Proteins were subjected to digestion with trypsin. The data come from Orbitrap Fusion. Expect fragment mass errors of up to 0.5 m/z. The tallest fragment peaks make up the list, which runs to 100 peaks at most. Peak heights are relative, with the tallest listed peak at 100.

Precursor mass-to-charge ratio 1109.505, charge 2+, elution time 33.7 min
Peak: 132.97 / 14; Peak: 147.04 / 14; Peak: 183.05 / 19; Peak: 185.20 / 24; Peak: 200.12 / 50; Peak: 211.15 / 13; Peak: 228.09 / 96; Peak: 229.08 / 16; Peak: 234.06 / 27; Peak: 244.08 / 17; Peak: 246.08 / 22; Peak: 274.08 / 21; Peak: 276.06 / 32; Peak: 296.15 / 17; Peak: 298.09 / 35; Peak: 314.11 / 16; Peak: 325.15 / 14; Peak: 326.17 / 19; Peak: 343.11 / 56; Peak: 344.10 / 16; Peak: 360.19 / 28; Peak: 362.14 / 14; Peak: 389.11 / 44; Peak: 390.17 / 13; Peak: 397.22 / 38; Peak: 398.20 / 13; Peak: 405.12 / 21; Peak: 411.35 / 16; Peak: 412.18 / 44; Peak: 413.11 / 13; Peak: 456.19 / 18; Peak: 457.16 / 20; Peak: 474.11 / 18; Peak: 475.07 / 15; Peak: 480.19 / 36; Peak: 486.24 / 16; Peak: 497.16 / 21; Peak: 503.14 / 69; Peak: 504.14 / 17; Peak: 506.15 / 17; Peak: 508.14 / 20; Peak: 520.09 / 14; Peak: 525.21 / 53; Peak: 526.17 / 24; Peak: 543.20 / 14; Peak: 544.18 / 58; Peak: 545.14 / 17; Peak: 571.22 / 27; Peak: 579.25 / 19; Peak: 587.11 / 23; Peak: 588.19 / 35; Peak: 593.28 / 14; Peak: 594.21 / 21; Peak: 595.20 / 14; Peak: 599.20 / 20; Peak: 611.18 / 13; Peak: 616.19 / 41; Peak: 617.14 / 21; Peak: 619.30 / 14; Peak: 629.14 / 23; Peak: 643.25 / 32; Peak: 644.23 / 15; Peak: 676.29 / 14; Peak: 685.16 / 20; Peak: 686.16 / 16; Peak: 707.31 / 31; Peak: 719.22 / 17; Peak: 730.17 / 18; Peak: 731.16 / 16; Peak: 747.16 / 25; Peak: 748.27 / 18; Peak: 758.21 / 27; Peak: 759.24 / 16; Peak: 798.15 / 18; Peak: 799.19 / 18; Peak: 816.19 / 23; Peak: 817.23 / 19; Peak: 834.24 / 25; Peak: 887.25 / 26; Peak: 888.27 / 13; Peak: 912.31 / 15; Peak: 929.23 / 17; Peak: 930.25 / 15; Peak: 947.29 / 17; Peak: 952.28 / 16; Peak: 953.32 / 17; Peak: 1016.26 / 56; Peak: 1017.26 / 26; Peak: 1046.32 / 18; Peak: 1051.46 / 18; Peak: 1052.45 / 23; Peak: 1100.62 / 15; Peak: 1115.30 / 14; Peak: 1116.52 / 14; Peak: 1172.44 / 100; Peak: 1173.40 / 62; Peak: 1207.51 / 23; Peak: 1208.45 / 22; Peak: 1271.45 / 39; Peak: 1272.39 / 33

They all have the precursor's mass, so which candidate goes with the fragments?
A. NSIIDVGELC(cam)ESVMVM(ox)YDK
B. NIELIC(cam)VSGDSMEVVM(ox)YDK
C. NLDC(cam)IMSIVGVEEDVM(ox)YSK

Option C. Matched ions (b and y): 4 for A, 5 for B and 21 for C.

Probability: 99%
Annotated peaks: 147.04 [y1], 234.06 [y2], 397.22 [y3], 544.18 [y4], 643.25 [y5], 758.21 [y6], 887.25 [y7], 1016.26 [y8], 1115.30 [y9], 1172.44 [y10], 1271.45 [y11], 1052.45 [y18²⁺], 228.09 [b2], 343.11 [b3], 503.14 [b4], 616.19 [b5], 747.16 [b6], 834.24 [b7], 947.29 [b8], 325.15 [b3-H2O], 599.20 [b5-NH3], 730.17 [b6-NH3], 816.19 [b7-H2O], 200.12 [a2], 588.19 [a5], 719.22 [a6], 1100.62 [parent-H2O²⁺], 398.20 [y3 iso1], 504.14 [b4 iso1], 545.14 [y4 iso1], 617.14 [b5 iso1], 644.23 [y5 iso1], 759.24 [y6 iso1], 888.27 [y7 iso1], 1017.26 [y8 iso1], 1173.40 [y10 iso1], 1272.39 [y11 iso1]